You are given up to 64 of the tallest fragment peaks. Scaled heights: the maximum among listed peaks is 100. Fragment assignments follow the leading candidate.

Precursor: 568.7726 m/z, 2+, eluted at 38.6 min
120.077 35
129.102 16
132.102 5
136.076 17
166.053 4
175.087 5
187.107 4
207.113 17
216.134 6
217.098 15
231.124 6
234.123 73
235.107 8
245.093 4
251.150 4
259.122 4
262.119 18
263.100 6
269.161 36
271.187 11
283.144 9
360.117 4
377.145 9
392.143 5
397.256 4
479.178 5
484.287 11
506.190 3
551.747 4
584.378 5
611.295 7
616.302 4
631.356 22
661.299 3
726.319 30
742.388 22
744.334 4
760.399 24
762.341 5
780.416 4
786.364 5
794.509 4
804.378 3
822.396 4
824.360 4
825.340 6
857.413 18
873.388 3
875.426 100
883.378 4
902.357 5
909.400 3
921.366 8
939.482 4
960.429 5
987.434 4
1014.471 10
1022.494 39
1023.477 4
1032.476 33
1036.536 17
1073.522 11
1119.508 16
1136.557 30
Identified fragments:
| m/z | ion |
|---|---|
| 132.102 | y(1) |
| 269.161 | y(2) |
| 397.256 | y(3) |
| 484.287 | y(4) |
| 631.356 | y(5) |
| 760.399 | y(6) |
| 875.426 | y(7) |
| 1022.494 | y(8) |
| 262.119 | b(2) |
| 377.145 | b(3) |
| 506.190 | b(4) |
| 251.150 | y(2)-H2O |
| 742.388 | y(6)-H2O |
| 857.413 | y(7)-H2O |
| 245.093 | b(2)-NH3 |
| 360.117 | b(3)-NH3 |
| 987.434 | b(8)-H2O |
| 234.123 | a(2) |
| 207.113 | internal FS-CO |
| 216.134 | internal SK |
| 217.098 | internal FS-H2O |
| 235.107 | internal FS |
| 263.100 | internal FD |
| 392.143 | internal FDE |
| 479.178 | internal DEFS |
Sequence: NFDEFSKHL
How sure: very strong
Modifications: none
Elemental formula: C52H73N13O16
Explained intensity: 57%
Backbone bonds with an ion: 8 of 8
Residues whose order the peaks leave open: none

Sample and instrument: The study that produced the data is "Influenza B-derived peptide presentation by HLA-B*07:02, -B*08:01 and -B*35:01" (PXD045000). The sample was sourced from Homo sapiens. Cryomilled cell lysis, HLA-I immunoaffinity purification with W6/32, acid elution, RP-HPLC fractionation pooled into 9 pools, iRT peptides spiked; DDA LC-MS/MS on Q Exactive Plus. Protease: none.